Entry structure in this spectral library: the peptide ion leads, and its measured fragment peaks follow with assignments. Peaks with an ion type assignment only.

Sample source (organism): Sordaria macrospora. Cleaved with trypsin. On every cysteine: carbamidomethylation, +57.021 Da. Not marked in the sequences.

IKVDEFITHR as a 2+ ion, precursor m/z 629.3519
110.072 -> 50 = H immonium
120.080 -> 29 = F immonium
175.119 -> 172 = y1
215.139 -> 17 = int(IT)
225.160 -> 13 = b2-NH3
239.114 -> 15 = int(TH)
242.186 -> 198 = b2
312.177 -> 32 = y2
323.244 -> 33 = b3-H2O
341.255 -> 126 = b3
343.198 -> 41 = int(KVD)
344.144 -> 14 = int(VDE)
413.225 -> 123 = y3
456.279 -> 19 = b4
508.765 -> 68 = y8++
526.310 -> 104 = y4
563.807 -> 18 = y9-H2O++
564.296 -> 14 = y9-NH3++
572.809 -> 273 = y9++
673.381 -> 189 = y5
732.391 -> 13 = b6
784.415 -> 24 = y6-H2O
802.420 -> 293 = y6
917.446 -> 559 = y7
999.484 -> 13 = y8-NH3
1016.516 -> 999 = y8
1144.614 -> 40 = y9
Confidence in the match: high, 99%

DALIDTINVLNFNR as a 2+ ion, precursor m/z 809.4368
120.081 -> 72 = F immonium
159.076 -> 75 = a2
175.119 -> 79 = y1
187.071 -> 371 = b2
199.181 -> 68 = int(LI-CO)
201.124 -> 14 = int(ID-CO)
217.081 -> 17 = int(DT)
227.175 -> 24 = int(LI)
228.134 -> 18 = int(IN)
229.117 -> 30 = int(ID)
272.162 -> 71 = a3
289.161 -> 37 = y2
300.155 -> 716 = b3
312.156 -> 77 = int(IDT-H2O)
330.166 -> 45 = int(IDT)
342.201 -> 37 = int(LID)
413.238 -> 108 = b4
436.227 -> 77 = y3
533.245 -> 17 = y4-NH3
550.272 -> 289 = y4
611.303 -> 76 = b6-H2O
629.312 -> 64 = b6
663.354 -> 305 = y5
724.388 -> 24 = b7-H2O
762.429 -> 157 = y6
859.439 -> 55 = y7-NH3
876.469 -> 665 = y7
955.502 -> 24 = b9
989.552 -> 248 = y8
1090.596 -> 435 = y9
1187.597 -> 157 = y10-H2O
1205.627 -> 999 = y10
1301.679 -> 35 = y11-NH3
1318.703 -> 289 = y11
Confidence in the match: high, 99%

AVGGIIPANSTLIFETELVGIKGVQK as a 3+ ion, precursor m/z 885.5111
200.139 -> 40 = a3
228.134 -> 179 = b3
257.162 -> 29 = y2-H2O
275.171 -> 28 = y2
283.140 -> 60 = int(PAN)
285.155 -> 130 = b4
299.207 -> 35 = int(GIK)
327.202 -> 29 = int(VGGI)
341.217 -> 37 = int(GGII)
370.173 -> 35 = int(PANS)
370.245 -> 201 = a5
398.240 -> 209 = b5
431.261 -> 97 = y4
471.219 -> 36 = int(PANST)
483.326 -> 94 = a6
511.324 -> 43 = b6
559.353 -> 82 = y5
584.302 -> 111 = int(PANSTL)
729.461 -> 209 = y7
828.536 -> 73 = y8
941.613 -> 57 = y9
1064.099 -> 54 = y20-NH3++
1171.708 -> 57 = y11
1300.750 -> 69 = y12
1301.742 -> 86 = y12 isotope
1447.812 -> 368 = y13
1560.908 -> 116 = y14
1561.898 -> 139 = y14 isotope
1673.968 -> 34 = y15
1674.960 -> 66 = y15 isotope
1862.040 -> 46 = y17
2144.194 -> 999 = y20
Confidence in the match: high, 99%

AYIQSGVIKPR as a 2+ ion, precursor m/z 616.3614
86.094 -> 365 = L/I immonium
101.071 -> 41 = Q immonium
136.076 -> 144 = Y immonium
175.118 -> 39 = y1
198.086 -> 13 = int(QS-H2O)
207.112 -> 405 = a2
216.097 -> 19 = int(QS)
235.108 -> 634 = b2
242.150 -> 151 = int(IQ)
244.130 -> 16 = int(SGV)
249.159 -> 45 = int(YI-CO)
255.144 -> 15 = y2-NH3
272.171 -> 186 = y2
277.154 -> 14 = int(YI)
329.181 -> 15 = int(IQS)
348.191 -> 116 = b3
372.188 -> 17 = int(QSGV)
378.738 -> 30 = y7++
383.237 -> 11 = y3-NH3
400.265 -> 156 = y3
405.214 -> 12 = int(YIQ)
434.256 -> 69 = y8-NH3++
442.769 -> 112 = y8++
476.248 -> 19 = b4
490.307 -> 21 = y9-H2O++
499.311 -> 215 = y9++
513.350 -> 199 = y4
563.284 -> 16 = b5
580.842 -> 47 = y10++
607.354 -> 20 = prec-H2O++
612.414 -> 79 = y5
669.439 -> 427 = y6
719.367 -> 35 = b7
739.438 -> 22 = y7-NH3
756.470 -> 999 = y7
866.515 -> 256 = y8-H2O
867.506 -> 138 = y8-NH3
884.531 -> 767 = y8
997.611 -> 279 = y9
Confidence in the match: high, 99%